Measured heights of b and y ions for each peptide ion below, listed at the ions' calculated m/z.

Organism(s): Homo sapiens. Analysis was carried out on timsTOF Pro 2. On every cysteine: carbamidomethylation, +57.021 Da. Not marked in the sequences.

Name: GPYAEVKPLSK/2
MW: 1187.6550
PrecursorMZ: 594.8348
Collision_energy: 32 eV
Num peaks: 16
234.145 19 y2
318.145 64 b3
347.229 20 y3
389.182 31 b4
444.282 67 y4
518.225 22 b5
572.377 33 y5
617.293 35 b6
671.445 25 y6
745.388 29 b7
800.488 42 y7
842.441 21 b8
871.525 100 y8
955.525 19 b9
1034.588 4 y9
1042.557 17 b10

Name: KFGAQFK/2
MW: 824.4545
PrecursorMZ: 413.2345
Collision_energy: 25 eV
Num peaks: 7
294.181 49 y2
404.229 100 b4
422.240 42 y3
532.288 43 b5
550.298 63 y5
679.356 61 b6
697.367 52 y6

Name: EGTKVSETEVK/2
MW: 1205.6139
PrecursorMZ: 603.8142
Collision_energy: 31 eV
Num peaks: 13
246.181 54 y2
375.224 43 y3
476.271 75 y4
515.282 44 b5
602.314 49 b6
605.314 100 y5
692.346 73 y6
731.357 36 b7
791.415 37 y7
832.405 61 b8
919.509 35 y8
961.447 58 b9
1060.516 53 b10

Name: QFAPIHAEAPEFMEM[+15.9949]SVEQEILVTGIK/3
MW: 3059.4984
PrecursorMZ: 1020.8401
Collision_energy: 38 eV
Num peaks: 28
276.134 25 b2
317.218 8 y3
418.266 100 y4
517.334 19 y5
630.419 42 y6
669.828 73 b12(2+)
694.367 25 b6
743.503 14 y7
796.416 8 y14(2+)
872.545 27 y8
873.387 39 b15(2+)
894.447 14 b8
916.903 27 b16(2+)
935.470 6 y16(2+)
965.484 28 b9
966.437 42 b17(2+)
1000.604 15 y9
1030.958 42 b18(2+)
1094.988 25 b19(2+)
1129.646 14 y10
1191.579 6 b11
1228.715 26 y11
1272.593 19 b22(2+)
1315.747 30 y12
1322.127 34 b23(2+)
1372.651 28 b24(2+)
1591.825 25 y14
1598.731 6 b14

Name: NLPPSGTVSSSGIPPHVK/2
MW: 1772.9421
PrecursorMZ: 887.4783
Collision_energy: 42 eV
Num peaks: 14
325.187 70 b3
383.240 33 y3
480.293 43 y4
509.272 46 b5
577.346 100 y5
667.341 32 b7
690.430 94 y6
921.515 62 y9
1008.547 33 y10
1197.611 54 b13
1208.663 62 y12
1265.685 36 y13
1352.717 61 y14
1546.822 33 y16

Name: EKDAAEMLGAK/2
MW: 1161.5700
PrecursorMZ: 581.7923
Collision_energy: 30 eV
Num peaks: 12
373.172 28 b3
388.255 57 y4
444.209 44 b4
519.296 52 y5
648.339 25 y6
719.376 100 y7
775.329 41 b7
790.413 41 y8
888.413 28 b8
905.440 64 y9
945.435 32 b9
1016.472 33 b10

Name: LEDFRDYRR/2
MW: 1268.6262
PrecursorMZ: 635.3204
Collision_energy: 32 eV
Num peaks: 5
494.283 100 y3
609.310 75 y4
661.330 26 b5
776.357 70 b6
1095.522 66 b8

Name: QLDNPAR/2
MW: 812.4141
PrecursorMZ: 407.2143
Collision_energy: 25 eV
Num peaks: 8
246.156 8 y2
343.209 50 y3
457.252 24 y4
471.220 9 b4
568.273 10 b5
572.279 100 y5
639.310 5 b6
685.363 18 y6

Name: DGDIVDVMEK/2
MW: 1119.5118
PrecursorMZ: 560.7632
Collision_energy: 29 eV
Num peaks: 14
276.155 24 y2
288.083 33 b3
401.167 42 b4
407.196 34 y3
500.235 56 b5
506.264 59 y4
615.262 19 b6
621.291 76 y5
714.330 22 b7
720.360 100 y6
833.444 78 y7
845.371 10 b8
948.471 52 y8
1005.492 13 y9

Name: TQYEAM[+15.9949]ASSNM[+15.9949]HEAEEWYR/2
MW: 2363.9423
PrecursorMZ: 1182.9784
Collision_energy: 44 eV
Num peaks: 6
522.219 100 b4
524.262 80 y3
653.304 42 y4
853.384 74 y6
898.361 16 b8
1119.485 70 y8